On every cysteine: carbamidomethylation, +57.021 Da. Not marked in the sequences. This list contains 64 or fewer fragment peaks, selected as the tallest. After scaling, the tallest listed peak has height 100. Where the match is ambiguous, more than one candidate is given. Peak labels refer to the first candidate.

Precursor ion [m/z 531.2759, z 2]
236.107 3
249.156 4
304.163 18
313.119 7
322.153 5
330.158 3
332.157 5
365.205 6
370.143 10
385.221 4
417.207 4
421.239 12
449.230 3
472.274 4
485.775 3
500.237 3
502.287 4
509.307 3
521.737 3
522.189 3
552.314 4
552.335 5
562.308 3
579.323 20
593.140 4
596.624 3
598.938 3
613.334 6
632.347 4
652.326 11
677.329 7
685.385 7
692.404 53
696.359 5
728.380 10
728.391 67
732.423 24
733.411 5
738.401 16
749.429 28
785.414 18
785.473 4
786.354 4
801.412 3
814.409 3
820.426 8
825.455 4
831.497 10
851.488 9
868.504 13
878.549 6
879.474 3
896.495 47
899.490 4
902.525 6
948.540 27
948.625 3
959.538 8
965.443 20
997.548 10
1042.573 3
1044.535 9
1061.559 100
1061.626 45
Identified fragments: y2 = 313.119 | y3 = 370.143 | b4 = 579.323 | b5 = 692.404 | b6 = 749.429 | b7 = 896.495 | b7-NH3 = 879.474 | a7 = 868.504
Top hit: HNLK(+86.04)LGFM(+15.99) [fairly confident, 90%]
Mods: hydroxyisobutyrylation on K4 and oxidation on M8 | Calculated mass: 1060.5376 Da | Mass error: -0.3 ppm | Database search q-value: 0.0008 | Protein: Dihydrolipoyllysine-residue succinyltransferase component of 2-oxoglutarate dehydrogenase complex, mitochondrial (Dlst, Q9D2G2) | Protein positions: 275-282 | Species: Mus musculus

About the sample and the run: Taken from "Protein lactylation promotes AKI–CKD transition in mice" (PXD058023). The sample analysed here came from Mus musculus. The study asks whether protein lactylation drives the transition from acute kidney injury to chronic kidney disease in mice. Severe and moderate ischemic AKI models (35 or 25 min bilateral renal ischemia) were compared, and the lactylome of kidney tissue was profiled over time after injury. Recorded for this sample: material: kidney. Proteins were digested with trypsin. Mass spectrometer: timsTOF Pro. Fragment peaks have been charge-reduced to 1+ wherever their charge could be determined.